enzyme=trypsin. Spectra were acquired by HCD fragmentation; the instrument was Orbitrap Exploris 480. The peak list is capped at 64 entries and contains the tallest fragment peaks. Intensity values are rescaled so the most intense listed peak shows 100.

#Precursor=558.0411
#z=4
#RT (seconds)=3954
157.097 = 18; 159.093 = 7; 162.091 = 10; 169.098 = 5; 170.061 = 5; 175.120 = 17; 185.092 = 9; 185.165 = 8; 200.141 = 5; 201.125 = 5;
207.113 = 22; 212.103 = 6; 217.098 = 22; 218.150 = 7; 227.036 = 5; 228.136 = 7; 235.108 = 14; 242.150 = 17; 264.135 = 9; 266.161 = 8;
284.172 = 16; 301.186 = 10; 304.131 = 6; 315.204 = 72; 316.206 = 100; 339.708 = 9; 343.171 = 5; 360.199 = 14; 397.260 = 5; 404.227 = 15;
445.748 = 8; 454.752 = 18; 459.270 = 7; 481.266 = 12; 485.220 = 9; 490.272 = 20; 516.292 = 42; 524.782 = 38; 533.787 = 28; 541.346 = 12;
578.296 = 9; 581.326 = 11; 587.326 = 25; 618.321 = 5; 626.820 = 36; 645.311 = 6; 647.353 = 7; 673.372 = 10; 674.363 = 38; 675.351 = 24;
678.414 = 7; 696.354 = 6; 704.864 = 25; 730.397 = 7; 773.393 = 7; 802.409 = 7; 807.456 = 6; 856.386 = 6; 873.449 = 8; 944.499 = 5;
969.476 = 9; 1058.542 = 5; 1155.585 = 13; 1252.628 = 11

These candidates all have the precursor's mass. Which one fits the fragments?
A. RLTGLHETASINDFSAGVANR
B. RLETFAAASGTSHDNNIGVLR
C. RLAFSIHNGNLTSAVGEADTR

Answer: A
In terms of matched b and y ions, the counts are 16 for A, 2 for B and 1 for C.

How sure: near certain
Fragment matches: y1 (175.120), internal-AGV (228.136), b6^2+ (339.708), y3-NH3 (343.171), y3 (360.199), b7^2+ (404.227), b8-H2O^2+ (445.748), b8^2+ (454.752), y4 (459.270), b9-H2O^2+ (481.266), b9^2+ (490.272), y5 (516.292), b10-H2O^2+ (524.782), b10^2+ (533.787), b5 (541.346), b11-H2O^2+ (581.326), y6 (587.326), b12^2+ (647.353), y7 (674.363), b6 (678.414), b13-NH3^2+ (696.354), b13^2+ (704.864), b7 (807.456)
Apparently also in the isolation window: FSSPPPNAAEFEIHK (3+), giving b2 (235.108), y2 (284.172), y3 (397.260), y5 (673.372), y6 (802.409), y7 (873.449), y10 (1155.585)